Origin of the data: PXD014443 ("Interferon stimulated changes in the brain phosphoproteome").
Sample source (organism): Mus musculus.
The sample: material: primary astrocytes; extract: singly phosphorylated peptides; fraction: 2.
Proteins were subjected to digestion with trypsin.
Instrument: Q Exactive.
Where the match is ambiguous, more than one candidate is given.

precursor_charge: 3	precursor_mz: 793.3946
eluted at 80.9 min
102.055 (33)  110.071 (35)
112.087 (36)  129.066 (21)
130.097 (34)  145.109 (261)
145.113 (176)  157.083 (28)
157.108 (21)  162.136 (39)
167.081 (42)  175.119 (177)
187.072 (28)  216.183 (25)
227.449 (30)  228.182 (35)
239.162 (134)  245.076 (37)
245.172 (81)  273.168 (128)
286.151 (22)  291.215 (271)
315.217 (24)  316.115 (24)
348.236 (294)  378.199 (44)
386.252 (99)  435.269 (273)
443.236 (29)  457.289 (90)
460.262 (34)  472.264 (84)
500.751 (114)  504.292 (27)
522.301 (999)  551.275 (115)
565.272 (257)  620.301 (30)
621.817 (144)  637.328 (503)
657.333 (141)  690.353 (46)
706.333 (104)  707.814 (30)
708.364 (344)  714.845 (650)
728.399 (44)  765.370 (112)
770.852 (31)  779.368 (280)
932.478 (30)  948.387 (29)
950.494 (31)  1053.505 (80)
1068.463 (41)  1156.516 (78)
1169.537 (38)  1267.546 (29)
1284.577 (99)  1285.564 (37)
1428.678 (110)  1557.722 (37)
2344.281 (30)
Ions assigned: E immonium at 102.055, R-17 immonium at 112.087, intact tag at 145.109, internal AD at 187.072, internal DE at 245.076, a1 at 245.172, b1 at 273.168, internal ER at 286.151, y1 at 291.215, internal ADE at 316.115, y2 at 348.236, y3 at 435.269, b6^2 at 443.236, b3 at 472.264, b7^2 at 500.751, y4-18 at 504.292, y4 at 522.301, b8^2 at 565.272, y5-17 at 620.301, b9^2 at 621.817, y5 at 637.328, b10^2 at 657.333, y6-18 at 690.353, b11-17^2 at 706.333, y6 at 708.364, b11^2 at 714.845, b12-17^2 at 770.852, b12^2 at 779.368, y8-18 at 932.478, y8 at 950.494, y18^2 at 1053.505, b11 at 1428.678, b12 at 1557.722
Match: [iTRAQ4plex]-QAQQERDELADEIAN[Deamidated]SSGK[iTRAQ4plex] (confidence 0.99)
PTMs: an iTRAQ 4-plex tag on the N-terminus, deamidation on N15 and an iTRAQ 4-plex tag on K19
Calculated mass: 2377.1601 Da
Bond coverage: 15 of 18
Protein: Myosin-9 (Myh9, Q8VDD5)
Species: Mus musculus
Order not fixed by the main ion series: A2-Q3, Q4-R6